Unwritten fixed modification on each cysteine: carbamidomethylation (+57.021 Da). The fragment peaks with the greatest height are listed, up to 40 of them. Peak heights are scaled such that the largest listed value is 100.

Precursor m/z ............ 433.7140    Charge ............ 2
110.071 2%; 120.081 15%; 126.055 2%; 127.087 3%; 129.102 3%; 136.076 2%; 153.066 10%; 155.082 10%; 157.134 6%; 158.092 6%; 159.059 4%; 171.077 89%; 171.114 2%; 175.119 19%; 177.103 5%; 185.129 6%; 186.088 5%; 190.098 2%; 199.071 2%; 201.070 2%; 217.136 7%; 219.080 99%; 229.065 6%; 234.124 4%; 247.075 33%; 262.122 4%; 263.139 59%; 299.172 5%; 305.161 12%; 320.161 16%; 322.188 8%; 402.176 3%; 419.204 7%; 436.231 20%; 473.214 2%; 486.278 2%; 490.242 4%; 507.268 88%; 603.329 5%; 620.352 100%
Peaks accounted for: 620.352 -> y(5), 219.080 -> a(2), 507.268 -> y(4), 247.075 -> b(2), 436.231 -> y(3), 175.119 -> y(1), 120.081 -> F immonium, 305.161 -> y(2)-NH3, 322.188 -> y(2), 419.204 -> y(3)-NH3, 185.129 -> LA internal, 158.092 -> y(1)-NH3, 229.065 -> b(2)-H2O, 157.134 -> LA-CO internal, 299.172 -> LAN internal, 186.088 -> AN internal, 603.329 -> y(5)-NH3, 490.242 -> y(4)-NH3
Proposed sequence: DMLANFR (high, 99%)
Elemental formula: C37H59N11O11S; Calculated mass: 865.4116 Da; Precursor mass error: +2.1 ppm; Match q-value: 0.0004; Protein: Desmoplakin (DSP, P15924); Taxon: Homo sapiens; Precursor neutral mass: 865.413 Da; Order not shown by the fragments: D1-M2

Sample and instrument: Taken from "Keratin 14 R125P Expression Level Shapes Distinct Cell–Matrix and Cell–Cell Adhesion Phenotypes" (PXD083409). This sample is of Homo sapiens origin. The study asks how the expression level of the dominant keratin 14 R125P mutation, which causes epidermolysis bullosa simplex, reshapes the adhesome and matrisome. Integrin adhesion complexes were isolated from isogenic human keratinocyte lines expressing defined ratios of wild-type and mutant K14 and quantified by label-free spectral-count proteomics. The sample: material: integrin adhesion complexes from keratinocytes; time: 72 h culture; extract: DTBP-crosslinked integrin adhesion complex isolation, in-gel trypsin digestion. Protease: trypsin. Acquisition instrument: Q Exactive HF.